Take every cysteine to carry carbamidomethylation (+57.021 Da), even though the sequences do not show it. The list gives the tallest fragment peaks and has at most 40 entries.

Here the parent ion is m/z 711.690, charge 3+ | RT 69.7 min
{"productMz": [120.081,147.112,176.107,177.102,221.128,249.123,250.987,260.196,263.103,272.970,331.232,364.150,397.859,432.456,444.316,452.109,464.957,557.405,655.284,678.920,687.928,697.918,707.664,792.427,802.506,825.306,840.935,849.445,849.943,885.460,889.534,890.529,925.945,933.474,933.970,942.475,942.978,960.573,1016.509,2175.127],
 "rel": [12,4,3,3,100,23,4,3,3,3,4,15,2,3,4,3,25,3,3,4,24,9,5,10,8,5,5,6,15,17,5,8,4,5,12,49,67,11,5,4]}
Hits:
#1 TFDAN(deam)TGNHDVASGSTILALK - probable
#2 TFDANTGNHDVASGSTILALK selected as M+1 - unlikely
Modifications: deamidation on N5; Molecular formula: C91H145N25O34; Bonds covered: 13 of 20; Protein: Complement C1q tumor necrosis factor-related protein 2 (C1QTNF2, Q9BXJ5); Location: 222-242; Taxon: Homo sapiens
Fragment matches under the best match:
221.128	a2+
942.978	y19++
249.123	b2+
885.460	y18++
364.150	b3+
849.943	y17++
933.970	y19-H2O++
120.081	F immonium
960.573	y10+
792.427	y16++
802.506	y8+
1016.509	y20++
840.935	y17-H2O++
889.534	y9+
444.316	y4+
331.232	y3+
147.112	y1+
260.196	y2+
263.103	internal FD
557.405	y5+

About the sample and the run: Material from Homo sapiens was analysed. Digestion enzyme: trypsin. Acquired with HCD fragmentation.